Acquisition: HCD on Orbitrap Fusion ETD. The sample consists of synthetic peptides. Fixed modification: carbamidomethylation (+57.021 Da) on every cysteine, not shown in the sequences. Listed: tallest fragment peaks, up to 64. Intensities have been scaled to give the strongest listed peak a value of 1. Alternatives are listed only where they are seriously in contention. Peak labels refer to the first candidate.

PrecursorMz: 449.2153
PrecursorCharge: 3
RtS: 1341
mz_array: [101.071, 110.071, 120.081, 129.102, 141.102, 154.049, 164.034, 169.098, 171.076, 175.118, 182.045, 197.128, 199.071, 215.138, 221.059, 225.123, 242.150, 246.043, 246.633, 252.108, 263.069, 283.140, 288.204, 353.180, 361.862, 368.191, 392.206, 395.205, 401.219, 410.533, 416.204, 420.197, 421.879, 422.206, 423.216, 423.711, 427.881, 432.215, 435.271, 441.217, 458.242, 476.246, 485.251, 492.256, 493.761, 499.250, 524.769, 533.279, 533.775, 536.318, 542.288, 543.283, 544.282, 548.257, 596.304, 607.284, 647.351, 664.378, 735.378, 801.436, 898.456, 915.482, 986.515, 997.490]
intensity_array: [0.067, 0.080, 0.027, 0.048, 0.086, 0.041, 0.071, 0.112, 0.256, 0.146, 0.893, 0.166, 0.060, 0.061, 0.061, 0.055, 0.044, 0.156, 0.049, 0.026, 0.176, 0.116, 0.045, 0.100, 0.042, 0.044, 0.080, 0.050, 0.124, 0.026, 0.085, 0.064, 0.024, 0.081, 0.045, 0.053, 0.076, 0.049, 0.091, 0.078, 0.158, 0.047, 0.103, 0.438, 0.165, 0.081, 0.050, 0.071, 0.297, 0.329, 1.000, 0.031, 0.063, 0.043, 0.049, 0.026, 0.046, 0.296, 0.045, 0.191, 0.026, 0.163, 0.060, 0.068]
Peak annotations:
175.12  y1 +R
288.20  y2 +L
435.27  y3 +F
536.32  y4 +T
664.38  y5 +Q
801.44  y6 +H
401.22  y6^2
915.48  y7 +N
458.24  y7^2
986.52  y8 +A
493.76  y8^2
542.29  y9^2 +P
361.86  y9^3
263.07  b2 +DM(ox)
647.35  y5-NH3
898.46  y7-NH3
485.25  y8-NH3^2
533.28  y9-H2O^2
533.78  y9-NH3^2
199.07  b2-CH4SO
427.88  precursor-CH4SO^3
141.10  int. PA-CO
169.10  int. PA
252.11  int. NH
283.14  int. PAN
420.20  int. PANH
548.26  int. PANHQ
101.07  Imm-Q
110.07  Imm-H
120.08  Imm-F
Top candidate: DM(ox)PANHQTFLR [99%]
Chemical formula: C57H88N18O18S
Precursor mass error: -0.3 ppm
Matched intensity: 55%
Cleavages seen: 9 of 10
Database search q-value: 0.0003
Precursor neutral mass: 1344.624 Da
Order not fixed by the main ion series: D1-M2
Looks chimeric with: EIQLQKDPGYR/3 at m/z 449.57, with y3 395.21, y4 492.26, y5 607.28, y6 735.38